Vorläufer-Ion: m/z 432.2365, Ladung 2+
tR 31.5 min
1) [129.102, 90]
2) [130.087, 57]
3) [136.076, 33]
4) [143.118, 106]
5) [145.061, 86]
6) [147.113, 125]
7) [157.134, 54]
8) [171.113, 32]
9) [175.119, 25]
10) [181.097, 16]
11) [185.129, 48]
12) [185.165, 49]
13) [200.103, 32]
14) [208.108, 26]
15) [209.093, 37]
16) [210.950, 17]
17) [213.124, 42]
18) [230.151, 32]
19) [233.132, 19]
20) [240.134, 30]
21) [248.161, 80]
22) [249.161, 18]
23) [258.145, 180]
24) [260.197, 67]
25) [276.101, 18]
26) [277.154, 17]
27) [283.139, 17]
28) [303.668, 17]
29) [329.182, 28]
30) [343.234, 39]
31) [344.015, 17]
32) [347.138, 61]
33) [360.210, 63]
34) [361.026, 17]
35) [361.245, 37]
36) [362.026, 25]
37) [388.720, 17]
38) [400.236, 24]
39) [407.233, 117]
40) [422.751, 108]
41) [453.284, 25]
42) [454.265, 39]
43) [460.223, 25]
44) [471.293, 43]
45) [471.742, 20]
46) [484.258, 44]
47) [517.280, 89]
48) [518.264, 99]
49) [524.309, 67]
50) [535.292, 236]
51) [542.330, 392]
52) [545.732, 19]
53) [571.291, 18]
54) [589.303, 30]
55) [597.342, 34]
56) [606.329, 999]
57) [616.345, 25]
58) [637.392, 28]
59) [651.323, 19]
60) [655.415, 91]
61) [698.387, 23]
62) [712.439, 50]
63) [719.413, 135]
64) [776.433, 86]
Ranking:
1) SGLAQM[+15.9949]LK 0.99
Mods: oxidation on M6
Formula: C36H66N10O12S
Calculated mass: 862.4582 Da
Precursor error: +0.2 ppm
Backbone bonds with an ion: 7 of 7
Organism: Dehalococcoides mccartyi
Interpreted peaks:
1) [129.102, 90] y1-H2O+
2) [130.087, 57] y1-NH3+
3) [136.076, 33] ?
4) [143.118, 106] internal GL-CO
5) [145.061, 86] b2+
6) [147.113, 125] y1+
7) [157.134, 54] internal LA-CO
8) [171.113, 32] internal GL
9) [175.119, 25] ?
10) [181.097, 16] ?
11) [185.129, 48] internal LA
12) [185.165, 49] ?
13) [200.103, 32] internal AQ
14) [208.108, 26] ?
15) [209.093, 37] ?
16) [210.950, 17] ?
17) [213.124, 42] ?
18) [230.151, 32] a3+
19) [233.132, 19] ?
20) [240.134, 30] b3-H2O+
21) [248.161, 80] ?
22) [249.161, 18] ?
23) [258.145, 180] b3+
24) [260.197, 67] y2+
25) [276.101, 18] internal QM[+15.9949]
26) [277.154, 17] ?
27) [283.139, 17] ?
28) [303.668, 17] y5++
29) [329.182, 28] b4+
30) [343.234, 39] y3-CH4SO+
31) [344.015, 17] ?
32) [347.138, 61] internal AQM[+15.9949]
33) [360.210, 63] y6++
34) [361.026, 17] ?
35) [361.245, 37] ?
36) [362.026, 25] ?
37) [388.720, 17] y7++
38) [400.236, 24] precursor-CH4SO++
39) [407.233, 117] y3+
40) [422.751, 108] ?
41) [453.284, 25] ?
42) [454.265, 39] ?
43) [460.223, 25] internal LAQM[+15.9949]
44) [471.293, 43] y4-CH4SO+
45) [471.742, 20] ?
46) [484.258, 44] ?
47) [517.280, 89] y4-H2O+
48) [518.264, 99] y4-NH3+
49) [524.309, 67] ?
50) [535.292, 236] y4+
51) [542.330, 392] y5-CH4SO+
52) [545.732, 19] ?
53) [571.291, 18] ?
54) [589.303, 30] y5-NH3+
55) [597.342, 34] ?
56) [606.329, 999] y5+
57) [616.345, 25] ?
58) [637.392, 28] ?
59) [651.323, 19] ?
60) [655.415, 91] y6-CH4SO+
61) [698.387, 23] ?
62) [712.439, 50] y7-CH4SO+
63) [719.413, 135] y6+
64) [776.433, 86] y7+

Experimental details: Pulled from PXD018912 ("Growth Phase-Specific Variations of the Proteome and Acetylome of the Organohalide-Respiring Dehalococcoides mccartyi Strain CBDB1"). The sample was prepared from Dehalococcoides mccartyi CBDB1. Proteins were proteolysed with trypsin.